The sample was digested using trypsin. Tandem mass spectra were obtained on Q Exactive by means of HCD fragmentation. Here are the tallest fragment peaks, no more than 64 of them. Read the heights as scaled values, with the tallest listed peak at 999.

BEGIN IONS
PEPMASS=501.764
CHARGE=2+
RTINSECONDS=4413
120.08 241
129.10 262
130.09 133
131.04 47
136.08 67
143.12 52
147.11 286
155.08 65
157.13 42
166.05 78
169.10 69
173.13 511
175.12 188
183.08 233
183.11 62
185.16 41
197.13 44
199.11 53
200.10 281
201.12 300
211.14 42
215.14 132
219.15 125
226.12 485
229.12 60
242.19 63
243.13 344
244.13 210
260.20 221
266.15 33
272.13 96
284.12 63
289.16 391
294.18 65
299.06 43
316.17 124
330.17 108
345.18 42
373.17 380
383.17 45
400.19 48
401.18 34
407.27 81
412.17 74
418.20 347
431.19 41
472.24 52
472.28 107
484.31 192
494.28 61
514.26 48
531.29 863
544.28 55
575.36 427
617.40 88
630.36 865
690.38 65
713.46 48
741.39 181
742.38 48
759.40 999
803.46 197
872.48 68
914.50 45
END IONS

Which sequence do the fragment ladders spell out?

The neutral mass calculated from the precursor m/z 501.764 and charge 2+ is 1001.513 Da.

Start at 19.018 (water plus a proton) and follow the y series from the C-terminus:
y1 175.12: +156.10 = R
y2 289.16: +114.04 = N
y3 418.20: +129.04 = E
y4 531.29: +113.09 = L/I
y5 630.36: +99.07 = V
y6 759.40: +129.04 = E
y7 872.48: +113.08 = L/I
From the last y ion to the intact peptide (MH+): 130.04 = S with the terminal +43.01

b ladder, read from the N-terminal end, beginning with a proton (1.007):
b1 131.04: +130.03 = S with the terminal +43.01
b2 244.13: +113.09 = L/I
b3 373.17: +129.04 = E
b4 472.24: +99.07 = V

Matched peptide: (carb)-SIEVIENR. Calculated mass: 1001.514 Da. Telling L from I takes more than these masses.

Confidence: 0.90
Assigned peaks: y1 (175.12) | y2 (289.16) | y3 (418.20) | y4 (531.29) | y4^2 (266.15) | y5 (630.36) | y6 (759.40) | y7 (872.48) | b1 (131.04) | b2 (244.13) | b3 (373.17) | b4 (472.24) | y2-NH3 (272.13) | y3-H2O (400.19) | y3-NH3 (401.18) | y4-NH3 (514.26) | y6-H2O (741.39) | y6-NH3 (742.38) | b2-H2O (226.12) | a3 (345.18) | int(EV-CO) (201.12) | int(IE-CO) (215.14) | int(EV) (229.12) | int(IE) (243.13)